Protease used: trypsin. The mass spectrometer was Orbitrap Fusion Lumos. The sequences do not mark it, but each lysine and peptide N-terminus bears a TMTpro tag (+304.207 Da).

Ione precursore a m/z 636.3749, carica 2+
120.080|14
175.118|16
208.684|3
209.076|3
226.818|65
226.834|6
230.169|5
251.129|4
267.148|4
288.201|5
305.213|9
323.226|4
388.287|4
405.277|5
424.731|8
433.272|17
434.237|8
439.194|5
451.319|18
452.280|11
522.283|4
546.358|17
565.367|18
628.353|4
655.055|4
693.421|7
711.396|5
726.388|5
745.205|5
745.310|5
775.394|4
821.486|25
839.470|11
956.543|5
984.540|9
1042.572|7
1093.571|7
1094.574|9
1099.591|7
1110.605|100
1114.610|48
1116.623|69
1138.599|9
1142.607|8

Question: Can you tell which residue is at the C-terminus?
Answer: Arginine, written R.

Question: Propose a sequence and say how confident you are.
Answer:
#1 QIFQYLR, secure

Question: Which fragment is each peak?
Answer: y1 = 175.118, y2 = 288.201, y5 = 726.388, y6 = 839.470, b1 = 433.272, b2 = 546.358, b3 = 693.421, b4 = 821.486, b5 = 984.540, y3-NH3 = 434.237, a1 = 405.277, a5 = 956.543, FQY internal = 439.194, imm(F) = 120.080, cleaved tag = 305.213

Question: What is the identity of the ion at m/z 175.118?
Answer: The ion y1 gives the peak at m/z 175.118; it corresponds to the last residue (R), charge 1+.

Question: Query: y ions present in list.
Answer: y1, y2, y5 and y6.

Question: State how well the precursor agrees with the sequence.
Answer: With a calculated m/z of 636.3752, the error comes to -0.5 ppm.

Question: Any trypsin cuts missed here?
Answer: It has none.